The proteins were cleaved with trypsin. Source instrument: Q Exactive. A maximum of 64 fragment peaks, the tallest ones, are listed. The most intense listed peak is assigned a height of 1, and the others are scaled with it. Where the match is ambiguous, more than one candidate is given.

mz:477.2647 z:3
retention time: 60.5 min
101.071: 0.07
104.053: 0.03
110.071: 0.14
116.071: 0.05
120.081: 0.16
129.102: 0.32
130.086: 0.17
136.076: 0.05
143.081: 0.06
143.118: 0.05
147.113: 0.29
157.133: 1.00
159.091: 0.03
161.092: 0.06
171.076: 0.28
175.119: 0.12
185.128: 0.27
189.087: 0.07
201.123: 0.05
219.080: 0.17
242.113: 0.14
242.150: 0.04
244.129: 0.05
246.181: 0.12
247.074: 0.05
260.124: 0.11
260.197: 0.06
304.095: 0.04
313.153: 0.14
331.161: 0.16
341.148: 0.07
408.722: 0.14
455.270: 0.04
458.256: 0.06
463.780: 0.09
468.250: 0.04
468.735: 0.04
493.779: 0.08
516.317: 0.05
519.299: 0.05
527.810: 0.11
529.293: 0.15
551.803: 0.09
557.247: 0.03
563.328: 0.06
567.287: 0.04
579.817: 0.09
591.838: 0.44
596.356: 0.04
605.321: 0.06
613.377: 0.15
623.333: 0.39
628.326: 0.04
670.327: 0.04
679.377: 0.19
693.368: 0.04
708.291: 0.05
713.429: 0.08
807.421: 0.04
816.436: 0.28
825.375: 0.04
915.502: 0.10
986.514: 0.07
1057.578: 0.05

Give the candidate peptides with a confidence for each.
ALSTAAVHYQQIK
Match confidence: 0.99

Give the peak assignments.
101.07 imm Q; 110.07 imm H; 129.10 y1-18; 130.09 y1-17; 136.08 imm Y; 143.08 int AA; 147.11 y1; 157.13 a2; 161.09 int ST-28; 171.08 int ST-18; 185.13 b2; 189.09 int ST; 201.12 int LS; 242.11 int STA-18; 242.15 int QI; 244.13 int TAA; 260.12 int STA; 260.20 y2; 331.16 int STAA; 408.72 y6^2; 458.26 y7^2; 493.78 y8^2; 516.32 y4; 529.29 y9^2; 557.25 int HYQQ; 579.82 y10^2; 623.33 y11^2; 679.38 y5; 816.44 y6; 915.50 y7; 1057.58 y9

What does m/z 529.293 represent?
The identity of the m/z 529.293 peak is y9^2: the last 9 residues (AAVHYQQIK), charge 2+.

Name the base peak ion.
Peak m/z 157.133 -> a2: the first 2 residues (AL), charge 1+, minus CO.

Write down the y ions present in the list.
y1, y2, y4, y5, y6, y7, y8, y9, y10 and y11.